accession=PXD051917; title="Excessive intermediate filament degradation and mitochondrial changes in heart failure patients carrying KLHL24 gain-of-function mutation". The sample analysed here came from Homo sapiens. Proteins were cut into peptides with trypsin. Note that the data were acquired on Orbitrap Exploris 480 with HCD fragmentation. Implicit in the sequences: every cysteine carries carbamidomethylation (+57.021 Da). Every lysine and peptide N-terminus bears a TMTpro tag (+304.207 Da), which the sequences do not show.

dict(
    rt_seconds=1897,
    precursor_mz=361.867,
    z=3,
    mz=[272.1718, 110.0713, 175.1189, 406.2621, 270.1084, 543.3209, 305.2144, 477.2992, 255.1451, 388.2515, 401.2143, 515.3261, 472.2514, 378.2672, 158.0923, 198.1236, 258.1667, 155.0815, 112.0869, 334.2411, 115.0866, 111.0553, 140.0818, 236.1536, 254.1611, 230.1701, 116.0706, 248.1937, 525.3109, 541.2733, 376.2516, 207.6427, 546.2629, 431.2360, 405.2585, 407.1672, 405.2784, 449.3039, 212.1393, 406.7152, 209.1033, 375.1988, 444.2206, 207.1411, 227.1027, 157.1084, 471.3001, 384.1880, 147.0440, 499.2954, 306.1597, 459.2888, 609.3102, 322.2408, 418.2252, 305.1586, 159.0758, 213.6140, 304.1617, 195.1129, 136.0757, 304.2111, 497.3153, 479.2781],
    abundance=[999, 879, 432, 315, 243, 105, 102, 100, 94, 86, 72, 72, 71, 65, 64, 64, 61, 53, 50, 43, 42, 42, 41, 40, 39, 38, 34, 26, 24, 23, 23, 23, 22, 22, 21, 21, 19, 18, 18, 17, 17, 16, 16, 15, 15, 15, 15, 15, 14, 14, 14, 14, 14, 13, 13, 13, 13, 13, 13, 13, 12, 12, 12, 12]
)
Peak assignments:
- 110.07: imm. H
- 112.09: imm. R-NH3
- 155.08: int(PG)
- 157.11: y1-H2O
- 158.09: y1-NH3
- 175.12: y1
- 254.16: y2-H2O
- 255.15: y2-NH3
- 270.11: int(PGD)
- 272.17: y2
- 305.21: intact tag
- 378.27: a1
- 406.26: b1
- 406.72: b5²⁺
- 407.17: int(HPGD)
- 444.22: y4
- 515.33: a2
- 525.31: b2-H2O
- 541.27: y5
- 543.32: b2
Top hit: THPGDPR
Reliability: 98%
Mods: only the fixed ones | Molecular formula: C40[13C]7H75N13[15N]2O14 | Share of listed intensity explained: 75% | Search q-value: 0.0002 | From protein: DNA polymerase delta subunit 4 (POLD4, Q9HCU8) | Location: 90-96 | Neutral mass: 1082.579 Da | Residues the ladder does not order: G4-D5